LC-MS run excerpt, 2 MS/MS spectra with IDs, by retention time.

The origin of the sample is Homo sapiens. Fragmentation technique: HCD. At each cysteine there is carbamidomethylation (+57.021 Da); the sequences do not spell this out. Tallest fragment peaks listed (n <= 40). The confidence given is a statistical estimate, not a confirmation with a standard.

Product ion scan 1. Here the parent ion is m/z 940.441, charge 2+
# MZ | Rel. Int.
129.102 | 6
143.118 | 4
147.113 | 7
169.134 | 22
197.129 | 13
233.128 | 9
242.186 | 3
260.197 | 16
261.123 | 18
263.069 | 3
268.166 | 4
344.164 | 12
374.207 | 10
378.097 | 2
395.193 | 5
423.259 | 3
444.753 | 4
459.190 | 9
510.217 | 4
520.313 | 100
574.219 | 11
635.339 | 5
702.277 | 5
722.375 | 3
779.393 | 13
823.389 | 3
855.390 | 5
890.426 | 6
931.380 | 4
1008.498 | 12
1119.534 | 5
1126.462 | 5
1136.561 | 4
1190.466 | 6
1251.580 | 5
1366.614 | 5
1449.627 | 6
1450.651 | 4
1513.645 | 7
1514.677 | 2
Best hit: GLPVM[Oxidation]DDQTQGSDPYIK
Probability correct: 0.99
Fragment annotation:
520.313 → y(4)
169.134 → internal-PV-CO
261.123 → internal-PY
260.197 → y(2)
197.129 → internal-PV
779.393 → y(7)
1008.498 → y(9)
344.164 → internal-PVM[Oxidation]
574.219 → internal-PVM[Oxidation]DD
374.207 → internal-PYI
459.190 → internal-PVM[Oxidation]D
233.128 → internal-PY-CO
147.113 → y(1)
1513.645 → y(13)
890.426 → y(8)-NH3
129.102 → y(1)-H2O
1366.614 → y(12)
1251.580 → y(11)
635.339 → y(5)
1119.534 → y(10)-NH3
702.277 → internal-PVM[Oxidation]DDQ
855.390 → y(15)(2+)
268.166 → b(3)
1136.561 → y(10)
143.118 → a(2)
423.259 → y(3)
263.069 → internal-M[Oxidation]D
242.186 → y(2)-H2O
722.375 → y(6)
823.389 → y(15)-CH4SO(2+)
378.097 → internal-M[Oxidation]DD

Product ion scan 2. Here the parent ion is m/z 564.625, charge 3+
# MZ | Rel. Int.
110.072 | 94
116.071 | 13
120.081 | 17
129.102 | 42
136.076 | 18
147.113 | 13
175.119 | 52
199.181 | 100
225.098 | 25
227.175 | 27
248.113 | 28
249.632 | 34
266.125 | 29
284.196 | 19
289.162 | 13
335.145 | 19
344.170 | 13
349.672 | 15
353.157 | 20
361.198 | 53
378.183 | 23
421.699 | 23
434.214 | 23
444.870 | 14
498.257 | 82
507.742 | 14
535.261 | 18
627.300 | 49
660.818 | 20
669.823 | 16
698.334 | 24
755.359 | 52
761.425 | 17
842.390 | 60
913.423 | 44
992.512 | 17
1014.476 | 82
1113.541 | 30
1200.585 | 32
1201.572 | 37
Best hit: ILGAHSVTASGAEHWR
Probability correct: 0.99
Fragment annotation:
199.181 → a(2)
110.072 → immonium H
498.257 → y(3)
1014.476 → y(9)
842.390 → y(7)
361.198 → y(2)
175.119 → y(1)
755.359 → y(6)
627.300 → y(4)
913.423 → y(8)
249.632 → y(3)(2+)
1200.585 → y(11)
1113.541 → y(10)
266.125 → internal-GAH
227.175 → b(2)
225.098 → internal-HS
698.334 → y(5)
421.699 → y(7)(2+)
378.183 → y(6)(2+)
353.157 → internal-GAHS
284.196 → b(3)
761.425 → b(8)-H2O
349.672 → y(5)(2+)
507.742 → y(9)(2+)
344.170 → y(2)-NH3